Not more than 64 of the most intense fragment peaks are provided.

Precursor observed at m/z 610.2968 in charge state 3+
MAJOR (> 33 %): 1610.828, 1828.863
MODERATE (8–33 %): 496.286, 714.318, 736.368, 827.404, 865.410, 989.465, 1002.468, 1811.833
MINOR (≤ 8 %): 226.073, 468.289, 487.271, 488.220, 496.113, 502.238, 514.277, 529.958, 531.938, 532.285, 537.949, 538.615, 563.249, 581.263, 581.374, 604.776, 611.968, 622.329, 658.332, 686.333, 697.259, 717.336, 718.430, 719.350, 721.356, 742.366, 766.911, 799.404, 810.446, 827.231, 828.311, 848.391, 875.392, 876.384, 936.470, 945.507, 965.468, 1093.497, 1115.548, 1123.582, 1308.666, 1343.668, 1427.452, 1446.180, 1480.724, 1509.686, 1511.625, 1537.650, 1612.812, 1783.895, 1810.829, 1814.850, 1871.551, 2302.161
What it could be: {"CDIRPEIHENYRING": "secure, 99%"}
Share of listed intensity explained: 66%; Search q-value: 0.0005; Protein: V-type proton ATPase subunit G 1 (Atp6v1g1, Q9CR51); Location: 104-118; Species: Mus musculus; Neutral mass: 1827.869 Da
Fragment matches: [(622.329, "y5"), (736.368, "y6"), (865.410, "y7"), (1002.468, "y8"), (1115.548, "y9"), (1610.828, "y13"), (488.220, "b4"), (714.318, "b6"), (827.404, "b7"), (1093.497, "b9"), (719.350, "y6-NH3"), (848.391, "y7-NH3"), (1480.724, "y12-NH3"), (1509.686, "b12-NH3"), (799.404, "a7"), (1828.863, "precursor"), (496.286, "internal IRPE"), (563.249, "internal ENYR")]

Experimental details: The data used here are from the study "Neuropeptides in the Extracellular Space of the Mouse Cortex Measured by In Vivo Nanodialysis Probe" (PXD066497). Species sampled: Mus musculus. No digest: the peptides were measured without adding a protease. Measured on timsTOF Pro.